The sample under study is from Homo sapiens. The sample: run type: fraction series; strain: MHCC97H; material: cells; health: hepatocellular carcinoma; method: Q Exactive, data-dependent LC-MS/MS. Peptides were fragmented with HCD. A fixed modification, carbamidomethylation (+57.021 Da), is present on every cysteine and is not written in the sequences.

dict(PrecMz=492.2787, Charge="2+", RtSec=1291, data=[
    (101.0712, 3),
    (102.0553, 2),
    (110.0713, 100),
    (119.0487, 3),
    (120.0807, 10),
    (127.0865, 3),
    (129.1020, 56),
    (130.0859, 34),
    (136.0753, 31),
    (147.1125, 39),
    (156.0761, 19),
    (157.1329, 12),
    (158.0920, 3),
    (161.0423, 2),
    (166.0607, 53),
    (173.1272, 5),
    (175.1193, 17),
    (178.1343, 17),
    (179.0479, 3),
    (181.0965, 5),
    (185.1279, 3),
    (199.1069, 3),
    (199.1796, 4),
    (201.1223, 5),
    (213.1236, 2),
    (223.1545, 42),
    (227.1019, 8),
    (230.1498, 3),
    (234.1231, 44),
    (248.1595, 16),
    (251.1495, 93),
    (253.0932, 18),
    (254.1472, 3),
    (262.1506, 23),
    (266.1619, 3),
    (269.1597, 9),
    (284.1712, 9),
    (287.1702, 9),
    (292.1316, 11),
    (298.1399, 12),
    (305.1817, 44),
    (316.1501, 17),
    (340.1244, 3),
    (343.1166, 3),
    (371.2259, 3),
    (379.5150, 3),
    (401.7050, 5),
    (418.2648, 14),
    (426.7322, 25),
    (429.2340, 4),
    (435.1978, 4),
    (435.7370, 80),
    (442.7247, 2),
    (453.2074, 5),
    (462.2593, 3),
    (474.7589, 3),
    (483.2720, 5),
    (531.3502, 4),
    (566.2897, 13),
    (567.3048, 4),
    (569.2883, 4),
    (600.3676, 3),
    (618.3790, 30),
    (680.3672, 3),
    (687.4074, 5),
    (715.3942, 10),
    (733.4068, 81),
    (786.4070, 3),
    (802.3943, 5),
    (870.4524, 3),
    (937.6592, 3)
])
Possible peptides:
#1 LHN(+0.98)SLIGTK [99%]
Modifications: deamidation on N3 | Formula: C43H74N12O14 | Calculated mass: 982.5447 Da | Precursor error: -1.9 ppm | Share of listed intensity explained: 68% | From protein: Vigilin (HDLBP, Q00341) | Taxon: Homo sapiens | Measured neutral mass: 982.543 Da | Order taken from the database: none
Interpreted peaks: 110.0713 [H immonium], 129.1020 [y(1)-H2O], 130.0859 [y(1)-NH3], 147.1125 [y(1)], 201.1223 [y(4)-NH3 2+], 223.1545 [a(2)], 230.1498 [y(2)-H2O], 248.1595 [y(2)], 251.1495 [b(2)], 253.0932 [int(HN(+0.98))], 287.1702 [y(3)-H2O], 298.1399 [int(N(+0.98)SL-H2O)], 305.1817 [y(3)], 316.1501 [int(N(+0.98)SL)], 340.1244 [int(HN(+0.98)S)], 371.2259 [int(SLIG)], 418.2648 [y(4)], 426.7322 [y(8)-H2O 2+], 429.2340 [int(N(+0.98)SLI)], 435.1978 [b(4)-H2O], 435.7370 [y(8) 2+], 453.2074 [b(4)], 483.2720 [precursor-H2O 2+], 531.3502 [y(5)], 566.2897 [b(5)], 600.3676 [y(6)-H2O], 618.3790 [y(6)], 715.3942 [y(7)-H2O], 733.4068 [y(7)]